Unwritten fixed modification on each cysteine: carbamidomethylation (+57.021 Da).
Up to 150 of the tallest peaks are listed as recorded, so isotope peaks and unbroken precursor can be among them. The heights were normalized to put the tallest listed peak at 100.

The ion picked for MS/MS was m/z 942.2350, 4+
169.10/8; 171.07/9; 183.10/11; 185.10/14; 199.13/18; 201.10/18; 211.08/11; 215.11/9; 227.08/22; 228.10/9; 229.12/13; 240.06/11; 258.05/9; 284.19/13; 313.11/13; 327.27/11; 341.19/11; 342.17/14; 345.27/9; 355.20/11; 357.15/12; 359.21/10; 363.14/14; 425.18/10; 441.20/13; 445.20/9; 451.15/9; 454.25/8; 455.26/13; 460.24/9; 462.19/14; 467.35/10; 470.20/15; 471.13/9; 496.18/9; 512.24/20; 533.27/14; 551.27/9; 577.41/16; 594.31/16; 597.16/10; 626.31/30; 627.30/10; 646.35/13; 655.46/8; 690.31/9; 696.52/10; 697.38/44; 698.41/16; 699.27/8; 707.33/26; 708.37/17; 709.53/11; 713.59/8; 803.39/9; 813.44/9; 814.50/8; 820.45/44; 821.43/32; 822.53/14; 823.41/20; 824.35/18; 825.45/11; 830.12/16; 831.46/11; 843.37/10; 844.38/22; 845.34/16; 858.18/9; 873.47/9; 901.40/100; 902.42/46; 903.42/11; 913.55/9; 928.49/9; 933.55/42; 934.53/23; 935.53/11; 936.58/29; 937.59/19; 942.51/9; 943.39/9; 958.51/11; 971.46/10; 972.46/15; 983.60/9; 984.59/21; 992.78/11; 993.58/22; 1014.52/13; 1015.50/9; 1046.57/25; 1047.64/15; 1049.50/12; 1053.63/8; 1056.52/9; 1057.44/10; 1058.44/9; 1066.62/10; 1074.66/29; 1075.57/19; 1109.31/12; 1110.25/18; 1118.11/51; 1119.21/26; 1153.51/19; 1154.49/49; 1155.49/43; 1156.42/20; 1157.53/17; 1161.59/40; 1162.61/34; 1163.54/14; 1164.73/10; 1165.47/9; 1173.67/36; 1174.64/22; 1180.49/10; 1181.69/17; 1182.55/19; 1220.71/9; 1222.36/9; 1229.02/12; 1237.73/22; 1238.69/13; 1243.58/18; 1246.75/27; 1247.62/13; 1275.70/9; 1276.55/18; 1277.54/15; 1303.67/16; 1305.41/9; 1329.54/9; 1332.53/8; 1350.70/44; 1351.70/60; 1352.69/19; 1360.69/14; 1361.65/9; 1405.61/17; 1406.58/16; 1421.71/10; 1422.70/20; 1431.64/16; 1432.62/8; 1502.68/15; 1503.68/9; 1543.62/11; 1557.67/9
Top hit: TK[Label:13C(6)15N(2)]DQILLLIDIEQSYINTNHEDFIGFANAQQR[Label:13C(6)15N(4)] - 0.99
PTMs: a heavy SILAC label on K2 and a heavy SILAC label on R32
Molecular formula: C154[13C]12H259N39[15N]6O54
Mass error: -0.5 ppm
Matched intensity: 36%
Bonds covered: 20 of 31
Source protein: Dynamin-2 (DNM2, P50570)
Position in protein: 471-502
Taxon: Homo sapiens
Observed mass: 3764.911 Da
Peaks accounted for: 185.10 is y1 | 313.11 is y2 | 441.20 is y3 | 467.35 is b8 2+ | 512.24 is y4 | 594.31 is b5 | 626.31 is y5 | 627.30 is y5 isotope | 690.31 is b6-NH3 | 697.38 is y6 | 698.41 is y6 isotope | 707.33 is b6 | 803.39 is b7-NH3 | 820.45 is b7 | 844.38 is y7 | 901.40 is y8 | 902.42 is y8 isotope | 933.55 is b8 | 934.53 is b8 isotope | 936.58 is y16 2+ | 1014.52 is y9 | 1015.50 is y9 isotope | 1046.57 is b9 or b18-H2O 2+ | 1074.66 is y18 2+ | 1118.11 is y19 2+ | 1161.59 is y10 | 1162.61 is y10 isotope | 1246.75 is y21 2+ or a11 | 1276.55 is y11 | 1277.54 is y11 isotope | 1351.70 is y23-H2O 2+ | 1360.69 is y23 2+ | 1405.61 is y12 | 1406.58 is y12 isotope

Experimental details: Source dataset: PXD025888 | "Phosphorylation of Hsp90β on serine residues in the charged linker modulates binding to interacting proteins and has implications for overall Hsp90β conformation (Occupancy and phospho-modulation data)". The sample is from Homo sapiens. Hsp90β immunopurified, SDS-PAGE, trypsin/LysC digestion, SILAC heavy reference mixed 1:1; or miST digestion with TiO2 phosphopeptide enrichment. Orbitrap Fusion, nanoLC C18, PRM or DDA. The instrument used was Orbitrap Fusion. The fragment scans are low resolution (about ±0.5 m/z).